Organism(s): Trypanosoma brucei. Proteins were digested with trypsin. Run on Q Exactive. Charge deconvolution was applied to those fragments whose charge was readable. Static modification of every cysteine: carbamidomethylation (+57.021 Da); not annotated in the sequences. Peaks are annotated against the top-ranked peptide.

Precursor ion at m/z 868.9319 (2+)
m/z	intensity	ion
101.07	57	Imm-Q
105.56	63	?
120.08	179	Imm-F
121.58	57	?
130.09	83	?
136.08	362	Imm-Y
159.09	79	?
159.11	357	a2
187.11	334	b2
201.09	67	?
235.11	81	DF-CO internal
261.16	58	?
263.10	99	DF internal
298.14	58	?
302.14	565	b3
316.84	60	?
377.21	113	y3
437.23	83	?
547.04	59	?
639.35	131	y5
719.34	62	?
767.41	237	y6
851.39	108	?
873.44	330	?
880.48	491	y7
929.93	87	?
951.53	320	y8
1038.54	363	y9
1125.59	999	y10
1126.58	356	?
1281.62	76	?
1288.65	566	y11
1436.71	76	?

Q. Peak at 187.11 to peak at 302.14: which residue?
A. gap=115.03; residue=aspartate (D); residue mass=115.03

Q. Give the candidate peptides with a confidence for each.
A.
1. SVDFYSSAIQYVTTR (0.99)

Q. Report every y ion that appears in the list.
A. y3, y5, y6, y7, y8, y9, y10 and y11.

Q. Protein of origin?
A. Uncharacterized protein (Tb06.28P18.830, Q585M8), residues 39 to 53.